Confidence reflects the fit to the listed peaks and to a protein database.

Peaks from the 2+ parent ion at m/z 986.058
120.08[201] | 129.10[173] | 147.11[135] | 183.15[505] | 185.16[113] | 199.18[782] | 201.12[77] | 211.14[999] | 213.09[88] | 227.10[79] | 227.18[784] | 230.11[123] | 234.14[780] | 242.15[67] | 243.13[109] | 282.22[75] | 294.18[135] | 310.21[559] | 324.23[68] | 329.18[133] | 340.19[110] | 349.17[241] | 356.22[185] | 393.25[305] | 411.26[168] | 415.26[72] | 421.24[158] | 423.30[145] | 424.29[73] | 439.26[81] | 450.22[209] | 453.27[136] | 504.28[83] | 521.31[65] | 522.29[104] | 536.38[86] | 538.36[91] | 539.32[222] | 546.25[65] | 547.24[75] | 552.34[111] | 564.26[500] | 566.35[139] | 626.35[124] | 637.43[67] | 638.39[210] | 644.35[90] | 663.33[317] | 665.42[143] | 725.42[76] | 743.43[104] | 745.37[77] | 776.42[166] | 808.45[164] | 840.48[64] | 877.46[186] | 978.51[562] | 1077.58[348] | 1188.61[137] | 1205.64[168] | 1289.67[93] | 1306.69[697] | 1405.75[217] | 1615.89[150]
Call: LLEPLVTQVTTLVNTN(deam)SK (confidence 0.99)
Mods: deamidation on N16; Elemental formula: C87H151N21O30; Intensity explained: 82%; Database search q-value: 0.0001; Source protein: Catenin alpha-1 (CTNNA1, P35221); Location: 28-45; Taxon: Homo sapiens; Order not shown by the fragments: none
Labelled peaks: 211.14 = int PL, 227.18 = b2+, 199.18 = a2+, 234.14 = y2+, 1306.69 = y12+, 978.51 = y9+, 310.21 = int PLV, 183.15 = int PL-CO, 564.26 = y5+, 1077.58 = y10+, 663.33 = y6+, 349.17 = y3+, 539.32 = int PLVTQ, 1405.75 = y13+, 638.39 = int PLVTQV, 450.22 = y4+, 877.46 = y8+, 356.22 = b3+, 129.10 = y1-H2O+, 411.26 = int PLVT, 1205.64 = y11+, 776.42 = y7+, 808.45 = y15++, 1615.89 = y15+, 665.42 = b6+, 566.35 = b5+, 1188.61 = y11-NH3+, 453.27 = b4+, 147.11 = y1+, 329.18 = int VTQ, 230.11 = int TQ, 340.19 = int LEP, 243.13 = int LE, 1289.67 = y12-NH3+, 538.36 = a5+, 439.26 = int EPLV, 227.10 = int EP, 201.12 = int VT, 547.24 = y5-NH3+, 415.26 = int VTTL, 637.43 = a6+, 546.25 = y5-H2O+

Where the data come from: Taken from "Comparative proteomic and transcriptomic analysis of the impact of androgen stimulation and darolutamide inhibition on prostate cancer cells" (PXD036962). The specimen is from Homo sapiens. Conditions of this sample: strain: VCaP; material: prostate cancer cell line. Protease: trypsin. MS/MS on Q Exactive Plus, fragmentation by HCD.